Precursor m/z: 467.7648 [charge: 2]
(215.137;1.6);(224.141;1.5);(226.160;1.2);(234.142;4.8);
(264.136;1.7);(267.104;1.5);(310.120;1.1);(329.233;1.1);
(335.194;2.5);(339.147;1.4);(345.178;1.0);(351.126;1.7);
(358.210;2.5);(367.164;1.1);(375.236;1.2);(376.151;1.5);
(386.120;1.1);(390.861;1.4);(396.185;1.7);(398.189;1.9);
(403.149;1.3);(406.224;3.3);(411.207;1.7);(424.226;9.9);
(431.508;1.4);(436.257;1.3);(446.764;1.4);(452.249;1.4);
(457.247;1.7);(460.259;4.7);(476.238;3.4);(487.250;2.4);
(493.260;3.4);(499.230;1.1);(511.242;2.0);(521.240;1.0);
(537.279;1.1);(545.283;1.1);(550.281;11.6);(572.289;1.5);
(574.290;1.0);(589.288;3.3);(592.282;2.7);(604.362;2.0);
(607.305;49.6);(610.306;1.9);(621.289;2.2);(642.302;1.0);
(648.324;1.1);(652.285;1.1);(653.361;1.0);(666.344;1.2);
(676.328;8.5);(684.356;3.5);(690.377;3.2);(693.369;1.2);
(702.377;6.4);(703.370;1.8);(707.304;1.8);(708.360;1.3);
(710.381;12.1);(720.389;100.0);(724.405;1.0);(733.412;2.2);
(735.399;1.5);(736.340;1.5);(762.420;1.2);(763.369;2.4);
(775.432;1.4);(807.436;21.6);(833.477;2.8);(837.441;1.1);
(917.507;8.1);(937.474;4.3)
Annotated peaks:
234.142 → y2 +SK
335.194 → y3 +T
406.224 → y4 +A
493.260 → y5 +S
550.281 → y6 +G
607.305 → y7 +G
720.389 → y8 +L
833.477 → y9 +I
215.137 → b2 +TI
476.238 → y5-NH3
589.288 → y7-H2O
702.377 → y8-H2O
703.370 → y8-NH3
Candidate: TILGGSATSK
Estimated probability: 99%
Chemical formula: C39H71N11O15
Precursor mass error: +2.1 ppm
From protein: HupE / UreJ protein (SAMN05444388_11151, A0A1M7EVK8)
Position in protein: 124-133
Measured neutral mass: 933.515 Da
Residues whose order the peaks leave open: S9-K10

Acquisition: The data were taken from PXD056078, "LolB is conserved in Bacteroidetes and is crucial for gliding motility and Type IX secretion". Sample source (organism): Flavobacterium johnsoniae. Digestion of the proteins employed trypsin. MS used: timsTOF Pro.